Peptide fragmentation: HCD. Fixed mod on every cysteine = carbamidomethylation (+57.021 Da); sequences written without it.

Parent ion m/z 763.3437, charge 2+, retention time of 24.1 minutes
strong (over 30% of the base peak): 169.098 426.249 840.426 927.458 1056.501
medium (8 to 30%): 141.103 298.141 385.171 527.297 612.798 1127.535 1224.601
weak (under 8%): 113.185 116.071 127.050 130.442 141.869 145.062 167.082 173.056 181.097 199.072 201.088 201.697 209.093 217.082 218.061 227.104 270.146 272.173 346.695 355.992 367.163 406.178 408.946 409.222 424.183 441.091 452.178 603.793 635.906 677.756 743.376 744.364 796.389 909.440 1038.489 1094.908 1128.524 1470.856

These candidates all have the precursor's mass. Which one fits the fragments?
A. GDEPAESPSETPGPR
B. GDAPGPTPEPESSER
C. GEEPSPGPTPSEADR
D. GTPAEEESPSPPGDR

Candidate A, GDEPAESPSETPGPR.

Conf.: near certain, 99%
Peaks accounted for:
272.17  y(2)
426.25  y(4)
527.30  y(5)
743.38  y(7)
840.43  y(8)
927.46  y(9)
1056.50  y(10)
1127.54  y(11)
1224.60  y(12)
612.80  y(12)^2
173.06  b(2)
409.22  y(4)-NH3
909.44  y(9)-H2O
1038.49  y(10)-H2O
603.79  y(12)-H2O^2
452.18  b(5)-H2O
145.06  a(2)
141.10  internal PA-CO
169.10  internal PA
199.07  internal ES-H2O
201.09  internal AE
209.09  internal EP-H2O
217.08  internal ES
227.10  internal EP
298.14  internal EPA
385.17  internal PAES